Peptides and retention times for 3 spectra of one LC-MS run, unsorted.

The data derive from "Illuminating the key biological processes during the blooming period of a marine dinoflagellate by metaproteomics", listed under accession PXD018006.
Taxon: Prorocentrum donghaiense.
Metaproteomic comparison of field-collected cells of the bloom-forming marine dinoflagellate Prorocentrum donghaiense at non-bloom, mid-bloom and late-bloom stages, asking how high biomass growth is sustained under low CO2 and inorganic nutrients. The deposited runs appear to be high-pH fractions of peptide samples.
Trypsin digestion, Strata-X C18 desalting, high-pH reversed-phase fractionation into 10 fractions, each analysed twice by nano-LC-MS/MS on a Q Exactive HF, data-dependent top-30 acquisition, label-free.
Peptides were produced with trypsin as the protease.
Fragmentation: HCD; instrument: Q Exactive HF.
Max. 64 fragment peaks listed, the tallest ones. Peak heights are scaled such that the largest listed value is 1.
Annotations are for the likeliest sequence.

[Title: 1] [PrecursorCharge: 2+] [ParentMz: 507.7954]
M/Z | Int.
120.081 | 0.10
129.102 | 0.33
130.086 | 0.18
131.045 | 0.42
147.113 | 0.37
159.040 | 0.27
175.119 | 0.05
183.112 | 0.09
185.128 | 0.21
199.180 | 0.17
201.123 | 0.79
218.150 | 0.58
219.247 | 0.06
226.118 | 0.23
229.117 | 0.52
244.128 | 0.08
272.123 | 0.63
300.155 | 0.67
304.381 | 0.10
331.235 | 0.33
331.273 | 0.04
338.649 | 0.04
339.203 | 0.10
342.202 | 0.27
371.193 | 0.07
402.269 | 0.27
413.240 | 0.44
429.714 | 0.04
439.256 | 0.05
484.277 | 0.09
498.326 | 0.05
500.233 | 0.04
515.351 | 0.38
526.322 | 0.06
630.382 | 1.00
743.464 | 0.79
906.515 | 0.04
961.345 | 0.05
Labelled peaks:
y1+	147.113
y2+	218.150
y3+	331.235
y4+	402.269
y5+	515.351
y6+	630.382
y7+	743.464
b1+	159.040
b2+	272.123
b4+	500.233
y1-H2O+	129.102
y1-NH3+	130.086
y2-NH3+	201.123
y5-NH3+	498.326
a1+	131.045
a2+	244.128
int. LA	185.128
int. LD	229.117
int. DLA	300.155
int. LLD	342.202
int. LDLA	413.240
Best hit: (+43.01)-DLLDLALAK
Chance of being right: 0.90
Elution time: 54.5 minutes

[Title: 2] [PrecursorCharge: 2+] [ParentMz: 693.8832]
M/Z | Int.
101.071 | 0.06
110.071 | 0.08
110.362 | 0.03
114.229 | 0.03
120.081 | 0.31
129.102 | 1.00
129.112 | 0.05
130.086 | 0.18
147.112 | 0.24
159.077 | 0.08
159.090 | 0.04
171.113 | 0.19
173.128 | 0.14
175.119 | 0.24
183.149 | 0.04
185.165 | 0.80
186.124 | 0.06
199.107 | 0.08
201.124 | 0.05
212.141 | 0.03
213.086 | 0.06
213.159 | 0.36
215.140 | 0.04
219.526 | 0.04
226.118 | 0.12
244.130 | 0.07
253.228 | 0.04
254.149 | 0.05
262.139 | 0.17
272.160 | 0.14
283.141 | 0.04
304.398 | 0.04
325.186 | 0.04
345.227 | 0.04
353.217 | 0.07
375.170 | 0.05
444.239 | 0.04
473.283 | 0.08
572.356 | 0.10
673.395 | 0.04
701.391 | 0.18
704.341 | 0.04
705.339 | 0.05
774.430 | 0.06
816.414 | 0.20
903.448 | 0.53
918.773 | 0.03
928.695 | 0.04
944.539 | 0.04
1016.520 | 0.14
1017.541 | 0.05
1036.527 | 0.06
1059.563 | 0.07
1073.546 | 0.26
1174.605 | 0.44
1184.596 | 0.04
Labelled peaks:
y1+	175.119
y3+	345.227
y4+	473.283
y5+	572.356
y6+	701.391
y7+	816.414
y8+	903.448
y9+	1016.520
y10+	1073.546
y11+	1174.605
b2+	213.159
b4-H2O+	353.217
a2+	185.165
int. TG	159.077
int. GL	171.113
int. LS-CO	173.128
int. LS	201.124
int. LT	215.140
int. LTG-H2O	254.149
int. LTG	272.160
immonium Q	101.071
immonium R	129.112
Best hit: VLTGLSDEVQAVR
Chance of being right: 0.99
Elution time: 32.6 minutes

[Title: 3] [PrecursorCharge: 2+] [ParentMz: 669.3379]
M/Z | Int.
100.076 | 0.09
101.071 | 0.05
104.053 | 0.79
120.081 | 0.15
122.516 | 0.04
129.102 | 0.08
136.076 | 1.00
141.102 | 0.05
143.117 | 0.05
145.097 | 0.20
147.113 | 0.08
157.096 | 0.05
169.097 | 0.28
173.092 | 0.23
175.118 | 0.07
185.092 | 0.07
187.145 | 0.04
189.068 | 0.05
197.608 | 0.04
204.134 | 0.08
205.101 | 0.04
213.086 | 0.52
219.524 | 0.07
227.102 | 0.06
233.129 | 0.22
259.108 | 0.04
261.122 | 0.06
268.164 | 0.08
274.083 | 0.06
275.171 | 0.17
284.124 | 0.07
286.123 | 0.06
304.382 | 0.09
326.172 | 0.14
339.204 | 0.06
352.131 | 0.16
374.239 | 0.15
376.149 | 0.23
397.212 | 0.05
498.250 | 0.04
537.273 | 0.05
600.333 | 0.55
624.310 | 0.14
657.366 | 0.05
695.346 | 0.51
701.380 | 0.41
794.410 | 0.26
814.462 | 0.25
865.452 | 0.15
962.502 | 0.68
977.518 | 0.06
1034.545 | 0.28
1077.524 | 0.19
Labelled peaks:
y1+	147.113
y2+	204.134
y3+	275.171
y4+	374.239
y6+	600.333
y7+	701.380
y8+	814.462
y10+	1034.545
b2+	173.092
y1-H2O+	129.102
b3-H2O+	286.123
a2+	145.097
int. MG	189.068
int. PE	227.102
int. PEV	326.172
int. MGY	352.131
immonium M	104.053
immonium Y	136.076
Best hit: ATMGYITPEVAGK
Chance of being right: 0.99
Elution time: 29.3 minutes